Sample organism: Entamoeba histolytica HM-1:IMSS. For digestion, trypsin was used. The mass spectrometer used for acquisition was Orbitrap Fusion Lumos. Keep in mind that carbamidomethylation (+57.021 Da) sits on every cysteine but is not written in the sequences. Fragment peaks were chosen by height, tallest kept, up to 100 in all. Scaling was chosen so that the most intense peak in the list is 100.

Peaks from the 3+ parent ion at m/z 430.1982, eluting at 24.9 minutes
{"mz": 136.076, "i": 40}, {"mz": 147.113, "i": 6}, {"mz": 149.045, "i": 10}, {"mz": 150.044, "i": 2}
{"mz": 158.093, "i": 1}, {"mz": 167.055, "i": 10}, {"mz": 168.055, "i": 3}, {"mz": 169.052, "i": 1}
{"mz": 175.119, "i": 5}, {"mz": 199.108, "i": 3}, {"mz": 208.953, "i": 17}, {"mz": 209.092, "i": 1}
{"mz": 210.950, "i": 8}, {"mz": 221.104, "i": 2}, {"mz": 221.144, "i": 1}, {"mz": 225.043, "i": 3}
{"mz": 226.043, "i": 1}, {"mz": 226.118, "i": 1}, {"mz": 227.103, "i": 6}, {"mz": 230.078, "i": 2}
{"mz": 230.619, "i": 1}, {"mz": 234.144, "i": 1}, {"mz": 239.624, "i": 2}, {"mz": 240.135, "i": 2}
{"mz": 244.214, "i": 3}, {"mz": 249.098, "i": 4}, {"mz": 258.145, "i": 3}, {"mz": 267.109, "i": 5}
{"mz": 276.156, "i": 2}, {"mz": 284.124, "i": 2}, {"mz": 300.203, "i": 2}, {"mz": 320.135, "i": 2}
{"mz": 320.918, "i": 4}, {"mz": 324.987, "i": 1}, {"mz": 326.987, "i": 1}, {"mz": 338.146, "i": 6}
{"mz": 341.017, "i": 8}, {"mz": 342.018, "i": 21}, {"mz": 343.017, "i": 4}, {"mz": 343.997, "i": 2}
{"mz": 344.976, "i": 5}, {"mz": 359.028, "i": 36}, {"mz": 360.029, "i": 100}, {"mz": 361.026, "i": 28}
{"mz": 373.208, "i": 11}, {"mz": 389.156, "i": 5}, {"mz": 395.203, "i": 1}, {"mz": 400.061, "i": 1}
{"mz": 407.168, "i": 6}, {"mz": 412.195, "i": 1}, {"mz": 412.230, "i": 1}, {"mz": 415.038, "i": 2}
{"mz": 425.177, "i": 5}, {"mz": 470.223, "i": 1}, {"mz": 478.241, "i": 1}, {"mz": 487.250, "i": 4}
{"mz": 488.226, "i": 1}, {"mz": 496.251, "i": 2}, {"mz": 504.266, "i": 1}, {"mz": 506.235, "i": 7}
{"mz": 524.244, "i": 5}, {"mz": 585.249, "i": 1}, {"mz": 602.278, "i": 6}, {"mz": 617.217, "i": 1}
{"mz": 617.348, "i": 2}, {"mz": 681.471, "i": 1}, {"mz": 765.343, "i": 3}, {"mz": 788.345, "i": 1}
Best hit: EHASVYDNPEK
Est. probability: 0.99
Molecular formula: C55H81N15O21
Calculated monoisotopic mass: 1287.5731 Da
Error: -0.3 ppm
Matched intensity: 27%
Bond coverage: 9 of 10
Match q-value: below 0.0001
Organism: Entamoeba histolytica
Neutral mass: 1287.573 Da
Order taken from the database: E1-H2
Interpreted peaks: 136.076 imm Y, 373.208 y3, 506.235 b5-18, 407.168 b4-18, 338.146 b3, 602.278 y5, 147.113 y1, 267.109 b2, 425.177 b4, 524.244 b5, 487.250 y4, 249.098 b2-18, 258.145 y2-18, 765.343 y6, 320.135 b3-18, 496.251 a5, 276.156 y2, 470.223 y4-17, 585.249 y5-17, 395.203 int HASV